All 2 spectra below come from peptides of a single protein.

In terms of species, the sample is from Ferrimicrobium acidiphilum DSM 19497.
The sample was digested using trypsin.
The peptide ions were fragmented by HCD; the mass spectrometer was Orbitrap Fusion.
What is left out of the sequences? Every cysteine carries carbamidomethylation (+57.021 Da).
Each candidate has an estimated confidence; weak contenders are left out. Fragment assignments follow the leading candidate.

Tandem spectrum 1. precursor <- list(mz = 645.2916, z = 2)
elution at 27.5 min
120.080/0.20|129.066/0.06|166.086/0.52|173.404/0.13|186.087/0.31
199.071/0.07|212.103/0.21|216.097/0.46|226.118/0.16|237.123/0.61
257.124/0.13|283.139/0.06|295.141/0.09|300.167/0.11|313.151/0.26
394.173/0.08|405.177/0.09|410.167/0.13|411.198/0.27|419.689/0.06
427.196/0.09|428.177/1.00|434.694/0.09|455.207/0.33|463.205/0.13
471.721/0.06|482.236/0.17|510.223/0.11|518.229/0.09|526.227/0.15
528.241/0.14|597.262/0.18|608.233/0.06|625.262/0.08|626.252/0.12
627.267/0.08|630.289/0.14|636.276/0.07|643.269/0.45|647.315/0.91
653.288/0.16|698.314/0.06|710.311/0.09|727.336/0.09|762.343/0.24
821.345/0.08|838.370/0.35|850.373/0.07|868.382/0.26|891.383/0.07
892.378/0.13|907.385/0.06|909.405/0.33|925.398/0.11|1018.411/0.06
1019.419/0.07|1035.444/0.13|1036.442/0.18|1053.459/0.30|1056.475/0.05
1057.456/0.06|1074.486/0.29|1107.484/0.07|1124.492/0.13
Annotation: 120.080: immonium F; 166.086: y1; 186.087: internal QG; 199.071: b2-NH3; 212.103: internal NP; 216.097: b2; 226.118: internal PQ; 237.123: y2; 257.124: internal GQA; 283.139: internal PQG; 295.141: b3-H2O; 313.151: b3; 405.177: y4-NH3; 410.167: b4-NH3; 411.198: internal PQGQ; 427.196: b4; 428.177: internal PNTD; 482.236: internal PQGQA; 510.223: b5-H2O; 528.241: b5; 625.262: b6-H2O; 630.289: y6-NH3; 643.269: b6; 647.315: y6; 653.288: internal PNTDPQ; 762.343: y7; 850.373: b8-H2O; 868.382: b8; 907.385: b9-H2O; 925.398: b9; 1035.444: b10-H2O; 1036.442: b10-NH3; 1053.459: b10; 1056.475: y10-H2O; 1057.456: y10-NH3; 1074.486: y10; 1107.484: b11-NH3; 1124.492: b11
Peptide call: TNPNTDPQGQAF
Match confidence: almost certain, 99%

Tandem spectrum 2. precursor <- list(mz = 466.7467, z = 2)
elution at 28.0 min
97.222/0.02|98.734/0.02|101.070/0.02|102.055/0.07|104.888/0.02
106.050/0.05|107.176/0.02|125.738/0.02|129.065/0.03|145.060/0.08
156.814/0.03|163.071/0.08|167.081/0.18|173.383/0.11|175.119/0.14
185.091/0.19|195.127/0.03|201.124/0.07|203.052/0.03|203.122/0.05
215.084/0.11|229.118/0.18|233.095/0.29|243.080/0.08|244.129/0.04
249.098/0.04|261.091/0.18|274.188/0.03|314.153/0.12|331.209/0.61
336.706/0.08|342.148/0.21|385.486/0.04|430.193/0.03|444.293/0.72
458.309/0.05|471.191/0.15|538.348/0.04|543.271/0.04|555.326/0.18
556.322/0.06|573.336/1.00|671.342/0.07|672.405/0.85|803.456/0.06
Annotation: 102.055: a1; 175.119: y1; 201.124: internal VE-CO; 229.118: internal VE; 233.095: a2; 243.080: b2-H2O; 261.091: b2; 274.188: y2; 331.209: y3; 336.706: y6^2; 342.148: b3-H2O; 444.293: y4; 471.191: b4-H2O; 555.326: y5-H2O; 573.336: y5; 672.405: y6
Peptide call: EMVELGVR
Match confidence: almost certain, 99%

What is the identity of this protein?
Molybdate ABC transporter periplasmic substrate-binding protein (FEAC_29540, A0A0D8FQA8).

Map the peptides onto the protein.
TNPNTDPQGQAF (143-154), EMVELGVR (156-163).

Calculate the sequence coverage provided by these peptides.
Coverage: 20 of 309 residues, 6%.